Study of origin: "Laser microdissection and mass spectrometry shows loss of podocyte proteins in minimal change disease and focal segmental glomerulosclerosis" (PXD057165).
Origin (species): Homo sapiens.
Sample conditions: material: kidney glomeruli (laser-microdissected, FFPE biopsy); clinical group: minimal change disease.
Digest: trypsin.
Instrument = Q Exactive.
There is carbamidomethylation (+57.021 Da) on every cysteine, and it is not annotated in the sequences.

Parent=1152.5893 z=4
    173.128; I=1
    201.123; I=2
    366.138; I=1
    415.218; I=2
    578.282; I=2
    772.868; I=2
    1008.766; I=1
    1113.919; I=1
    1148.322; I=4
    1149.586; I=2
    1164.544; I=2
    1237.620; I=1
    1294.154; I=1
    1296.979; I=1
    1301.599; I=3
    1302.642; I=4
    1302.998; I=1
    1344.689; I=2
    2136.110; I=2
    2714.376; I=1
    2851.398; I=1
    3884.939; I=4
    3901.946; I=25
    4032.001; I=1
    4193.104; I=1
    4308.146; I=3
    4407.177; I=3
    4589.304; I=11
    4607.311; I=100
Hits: {"SIVDYKPNLDLLEQQHQLIQEALIFDNKHTNYTMEHIR": 0.60, "anything else": 0.40}
Observed mass: 4606.328 Da
Fragment matches: a2+ (173.13), b2+ (201.12), b4+ (415.22), b5+ (578.28), prec-NH3++++ (1148.32), y9+ (1164.54), y10+ (1301.60), y22+ (2714.38), y23+ (2851.40), y32-NH3+ (3884.94), y32+ (3901.95), y34+ (4193.10), y35+ (4308.15), y36+ (4407.18), prec+ (4607.31)